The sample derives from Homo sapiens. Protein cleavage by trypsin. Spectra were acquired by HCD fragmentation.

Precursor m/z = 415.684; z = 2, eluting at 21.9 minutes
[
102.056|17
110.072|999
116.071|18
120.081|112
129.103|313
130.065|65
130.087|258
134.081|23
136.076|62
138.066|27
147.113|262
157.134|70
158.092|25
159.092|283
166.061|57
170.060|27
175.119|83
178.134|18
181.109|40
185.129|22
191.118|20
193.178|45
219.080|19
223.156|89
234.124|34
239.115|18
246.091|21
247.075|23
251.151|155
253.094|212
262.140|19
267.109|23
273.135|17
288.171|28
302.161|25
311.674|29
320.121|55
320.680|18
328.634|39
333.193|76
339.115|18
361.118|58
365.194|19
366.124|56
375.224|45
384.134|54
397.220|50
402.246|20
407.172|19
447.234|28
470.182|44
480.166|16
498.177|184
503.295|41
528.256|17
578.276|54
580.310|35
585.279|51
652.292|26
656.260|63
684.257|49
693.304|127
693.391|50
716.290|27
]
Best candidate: HDMNWK (secure)
Mods: none | Chemical formula: C36H51N11O10S | Calculated mass: 829.3541 Da | Intensity explained: 66% | Source protein: Maltase-glucoamylase (MGAM, O43451) | Location: 276-281 | Species: Homo sapiens | Observed mass: 829.353 Da
Fragment ions: 110.07 -> Imm-H | 129.10 -> y1-H2O | 130.09 -> y1-NH3 | 147.11 -> y1 | 159.09 -> Imm-W | 219.08 -> internal DM-CO | 246.09 -> internal MN | 247.08 -> internal DM | 253.09 -> b2 | 333.19 -> y2 | 361.12 -> internal DMN | 366.12 -> b3-H2O | 384.13 -> b3 | 407.17 -> prec-NH3 2+ | 447.23 -> y3 | 470.18 -> a4 | 480.17 -> b4-H2O | 498.18 -> b4 | 578.28 -> y4 | 656.26 -> a5 | 684.26 -> b5 | 693.30 -> y5